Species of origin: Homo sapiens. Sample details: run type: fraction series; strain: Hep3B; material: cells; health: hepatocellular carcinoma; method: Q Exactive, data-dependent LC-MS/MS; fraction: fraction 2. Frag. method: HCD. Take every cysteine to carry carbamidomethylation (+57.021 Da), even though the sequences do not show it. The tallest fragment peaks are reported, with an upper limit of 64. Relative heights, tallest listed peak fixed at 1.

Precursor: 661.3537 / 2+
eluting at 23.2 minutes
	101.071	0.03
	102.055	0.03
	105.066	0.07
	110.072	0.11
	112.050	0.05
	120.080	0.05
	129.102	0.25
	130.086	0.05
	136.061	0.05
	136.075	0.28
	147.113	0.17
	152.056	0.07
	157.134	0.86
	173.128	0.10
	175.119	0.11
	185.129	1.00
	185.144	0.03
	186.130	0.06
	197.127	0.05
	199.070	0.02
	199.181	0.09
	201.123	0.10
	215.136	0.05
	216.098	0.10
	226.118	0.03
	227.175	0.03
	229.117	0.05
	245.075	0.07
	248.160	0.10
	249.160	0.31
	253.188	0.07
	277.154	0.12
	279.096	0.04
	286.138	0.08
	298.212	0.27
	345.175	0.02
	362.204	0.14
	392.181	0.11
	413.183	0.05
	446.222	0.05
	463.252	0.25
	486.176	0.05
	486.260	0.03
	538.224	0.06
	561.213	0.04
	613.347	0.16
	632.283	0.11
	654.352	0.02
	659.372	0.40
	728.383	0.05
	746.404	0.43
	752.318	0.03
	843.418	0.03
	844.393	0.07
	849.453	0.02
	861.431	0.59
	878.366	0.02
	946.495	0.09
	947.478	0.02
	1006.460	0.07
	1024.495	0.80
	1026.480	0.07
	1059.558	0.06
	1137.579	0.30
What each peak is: 147.113 -> y1, 248.160 -> y2, 362.204 -> y3, 463.252 -> y4, 659.372 -> y6, 746.404 -> y7, 861.431 -> y8, 1024.495 -> y9, 1137.579 -> y10, 185.129 -> b2, 298.212 -> b3, 129.102 -> y1-H2O, 130.086 -> y1-NH3, 345.175 -> y3-NH3, 446.222 -> y4-NH3, 843.418 -> y8-H2O, 157.134 -> a2, 173.128 -> VT-CO internal, 197.127 -> PV internal, 199.181 -> II-CO internal, 201.123 -> VT internal, 216.098 -> TN internal, 227.175 -> II internal, 249.160 -> IY-CO internal, 277.154 -> IY internal, 279.096 -> YD internal, 392.181 -> IYD internal, 136.075 -> Imm-Y, 186.130 -> b2 iso1
Ranked matches: {"AIIYDSPVTNTK": "99%"}
Modified residues: none
Elemental formula: C59H96N14O20
Precursor mass error: +0.2 ppm
Explained intensity: 78%
Source protein: Acyl-CoA synthetase short-chain family member 3, mitochondrial (ACSS3, Q9H6R3)
Location: 130-141
Organism: Homo sapiens
Neutral mass: 1320.693 Da
Stretches of unproven order: A1-I2, P7-V8